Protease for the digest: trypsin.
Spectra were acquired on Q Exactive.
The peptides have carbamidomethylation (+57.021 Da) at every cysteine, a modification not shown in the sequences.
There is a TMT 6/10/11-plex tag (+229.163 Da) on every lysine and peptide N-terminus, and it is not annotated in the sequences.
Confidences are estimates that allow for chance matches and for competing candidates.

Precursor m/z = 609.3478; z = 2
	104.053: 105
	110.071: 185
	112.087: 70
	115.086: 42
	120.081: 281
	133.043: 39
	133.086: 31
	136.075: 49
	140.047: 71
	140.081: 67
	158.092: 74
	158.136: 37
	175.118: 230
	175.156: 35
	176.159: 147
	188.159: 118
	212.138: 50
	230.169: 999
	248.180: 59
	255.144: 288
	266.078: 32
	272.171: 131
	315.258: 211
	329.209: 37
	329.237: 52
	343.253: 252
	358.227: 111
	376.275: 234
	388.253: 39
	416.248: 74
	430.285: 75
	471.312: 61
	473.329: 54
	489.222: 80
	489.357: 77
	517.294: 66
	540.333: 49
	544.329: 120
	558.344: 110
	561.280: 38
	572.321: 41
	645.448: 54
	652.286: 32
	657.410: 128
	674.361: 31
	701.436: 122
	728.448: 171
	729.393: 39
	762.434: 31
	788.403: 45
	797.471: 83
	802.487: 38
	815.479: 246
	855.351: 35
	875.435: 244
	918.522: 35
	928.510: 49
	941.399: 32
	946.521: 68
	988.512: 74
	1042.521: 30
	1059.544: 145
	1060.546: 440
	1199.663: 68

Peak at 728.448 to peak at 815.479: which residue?
That is a gap of 87.031, so it matches serine (S) (residue mass 87.032).

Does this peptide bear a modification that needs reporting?
No, nothing to report.

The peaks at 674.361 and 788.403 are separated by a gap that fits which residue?
Gap 114.042: asparagine (N), residue mass 114.043.

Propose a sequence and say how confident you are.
{"ISNLASMPR": "99%"}

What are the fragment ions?
imm. M	104.05
imm. R-NH3	112.09
y1-NH3	158.09
y1	175.12
whole tag	230.17
y2-NH3	255.14
y2	272.17
a1	315.26
b1	343.25
b2	430.29
b3	544.33
y5	561.28
b4	657.41
y6	674.36
b5	728.45
y7	788.40
b6-H2O	797.47
b6	815.48
y8	875.44
a7	918.52
b7-H2O	928.51
b7	946.52